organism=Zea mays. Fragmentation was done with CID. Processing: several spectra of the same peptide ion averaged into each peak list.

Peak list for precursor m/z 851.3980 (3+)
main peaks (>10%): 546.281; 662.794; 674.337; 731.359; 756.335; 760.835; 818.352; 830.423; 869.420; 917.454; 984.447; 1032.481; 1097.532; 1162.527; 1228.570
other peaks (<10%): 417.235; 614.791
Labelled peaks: y4 417.24, y5 546.28, b10++ 614.79, y12++ 662.79, y6 674.34, y7 731.36, PYMHQV internal 756.34, b12++ 760.84, b13++ 818.35, y8 830.42, y9 917.45, b8 984.45, y10 1032.48, b9 1097.53, y20++ 1162.53, b10 1228.57
Match: VEPYMHQVLMYEDSVGQEAAQK - firm
Elemental formula: C111H170N28O37S2
Theoretical neutral mass: 2551.1723 Da